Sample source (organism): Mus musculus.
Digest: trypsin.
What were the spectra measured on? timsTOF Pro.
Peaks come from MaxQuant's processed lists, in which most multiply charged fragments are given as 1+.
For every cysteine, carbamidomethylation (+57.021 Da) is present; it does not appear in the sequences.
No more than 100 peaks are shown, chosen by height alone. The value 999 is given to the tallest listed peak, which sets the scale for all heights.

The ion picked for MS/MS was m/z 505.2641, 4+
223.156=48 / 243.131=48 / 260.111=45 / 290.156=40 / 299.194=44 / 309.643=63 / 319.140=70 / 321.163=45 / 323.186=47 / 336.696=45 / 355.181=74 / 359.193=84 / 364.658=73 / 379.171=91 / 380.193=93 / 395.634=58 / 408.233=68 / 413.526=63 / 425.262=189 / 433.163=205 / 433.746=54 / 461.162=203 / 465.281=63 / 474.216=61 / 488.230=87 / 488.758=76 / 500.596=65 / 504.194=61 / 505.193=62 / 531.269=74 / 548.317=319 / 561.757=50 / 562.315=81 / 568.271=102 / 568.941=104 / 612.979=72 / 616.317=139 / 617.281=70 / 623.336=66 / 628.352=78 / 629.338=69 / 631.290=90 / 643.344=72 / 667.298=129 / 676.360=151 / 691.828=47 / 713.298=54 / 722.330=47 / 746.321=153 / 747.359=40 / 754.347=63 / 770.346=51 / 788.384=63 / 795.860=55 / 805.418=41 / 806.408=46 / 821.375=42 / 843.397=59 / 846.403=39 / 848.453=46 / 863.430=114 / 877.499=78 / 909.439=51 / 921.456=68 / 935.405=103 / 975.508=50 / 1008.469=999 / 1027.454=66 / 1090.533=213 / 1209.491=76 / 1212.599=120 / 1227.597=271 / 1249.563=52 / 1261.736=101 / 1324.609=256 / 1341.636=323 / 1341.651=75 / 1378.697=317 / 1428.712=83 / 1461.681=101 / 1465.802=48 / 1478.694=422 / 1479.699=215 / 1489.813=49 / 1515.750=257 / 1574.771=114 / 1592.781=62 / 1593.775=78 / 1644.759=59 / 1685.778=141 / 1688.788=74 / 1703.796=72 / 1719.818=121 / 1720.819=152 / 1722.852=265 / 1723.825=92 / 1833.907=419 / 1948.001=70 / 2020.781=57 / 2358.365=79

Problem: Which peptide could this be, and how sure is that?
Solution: ALIELHNHDLGENHHLR
Reliability: 99%

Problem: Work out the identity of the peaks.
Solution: internal ELH = 380.193 | y3-NH3 = 408.233 | y3 = 425.262 | internal HNHD = 504.194 | y13^3 = 531.269 | y4 = 562.315 | y5 = 676.360 | y6-NH3 = 788.384 | y8 = 975.508 | y9 = 1090.533 | y10 = 1227.597 | y11-NH3 = 1324.609 | y11 = 1341.636 | y12-NH3 = 1461.681 | y12 = 1478.694 | y12+i = 1479.699 | y13-NH3 = 1574.771 | b14 = 1593.775 | y14-NH3 = 1703.796 | y14 = 1720.819 | y15 = 1833.907